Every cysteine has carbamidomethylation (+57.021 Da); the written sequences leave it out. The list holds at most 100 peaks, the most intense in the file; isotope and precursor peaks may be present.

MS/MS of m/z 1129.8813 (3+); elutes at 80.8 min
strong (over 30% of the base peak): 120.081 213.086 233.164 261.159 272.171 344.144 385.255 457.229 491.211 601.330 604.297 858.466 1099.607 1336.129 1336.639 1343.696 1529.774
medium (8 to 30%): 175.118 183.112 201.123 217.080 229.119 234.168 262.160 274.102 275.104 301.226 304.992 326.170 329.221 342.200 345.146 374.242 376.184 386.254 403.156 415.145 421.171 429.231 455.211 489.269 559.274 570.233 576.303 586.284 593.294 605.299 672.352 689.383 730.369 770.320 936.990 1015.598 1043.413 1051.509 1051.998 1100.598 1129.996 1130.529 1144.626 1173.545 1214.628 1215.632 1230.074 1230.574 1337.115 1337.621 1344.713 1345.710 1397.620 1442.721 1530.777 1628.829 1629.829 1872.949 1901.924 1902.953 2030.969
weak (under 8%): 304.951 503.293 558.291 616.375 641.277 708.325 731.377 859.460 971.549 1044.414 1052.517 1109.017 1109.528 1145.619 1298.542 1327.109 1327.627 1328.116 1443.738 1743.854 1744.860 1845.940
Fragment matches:
- y1 +R, 175.12
- y2 +P, 272.17
- y3 +I, 385.26
- y5 +TD, 601.33
- y6 +E, 730.37
- y7 +K, 858.47
- y8 +I, 971.55
- y9 +Q, 1099.61
- y10 +D, 1214.63
- y13 +SVE, 1529.77
- y14 +V, 1628.83
- y15 +D, 1743.85
- y17 +GT, 1901.92
- y18 +E, 2030.97
- y19 2+ +A, 1051.51
- y20 2+ +D, 1109.02
- y21 2+ +E, 1173.55
- y22 2+ +L, 1230.07
- y24 2+ +PD, 1336.13
- b2 +LF, 261.16
- b3 +I, 374.24
- b4 +D, 489.27
- b5 +D, 604.30
- y24-H2O 2+, 1327.11
- y24-NH3 2+, 1327.63
- b5-H2O, 586.28
- a2, 233.16
- a5, 576.30
- int. ID-CO, 201.12
- int. PD, 213.09
- int. TD, 217.08
- int. ID, 229.12
- int. GTD, 274.10
- int. DLP, 326.17
- int. IDD, 344.14
- int. FID, 376.18
- int. PDLE, 455.21
- int. IDDL, 457.23
- int. FIDD, 491.21
- int. PDLEDA, 641.28
- imm(F), 120.08
- a2 13C, 234.17
- b2 13C, 262.16
- int. IDD 13C, 345.15
- y3 13C, 386.25
- b5 13C, 605.30
- y6 13C, 731.38
- y10 13C, 1215.63
- y22 2+ 13C, 1230.57
- y24 2+ 13C, 1336.64
- y13 13C, 1530.78
- y14 13C, 1629.83
- y15 13C, 1744.86
Top candidate: LFIDDLPDLEDAEGTDVSVEDQIKETDIPR (prob. 0.99)
PTMs: none | Share of listed intensity explained: 70% | Bonds covered: 23 of 29 | Protein: Dynein axonemal assembly factor 1 (Dnaaf1, Q9D2H9) | Organism: Mus musculus | Order not fixed by the main ion series: L1-F2, P7-D8, G14-T15, S18-E20, T26-D27

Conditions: Species sampled: Mus musculus. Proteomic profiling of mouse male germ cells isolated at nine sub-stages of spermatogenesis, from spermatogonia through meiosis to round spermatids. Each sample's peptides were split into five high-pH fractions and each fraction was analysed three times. Digestion protease: trypsin. Acquisition details: instrument Q Exactive HF, fragmentation HCD.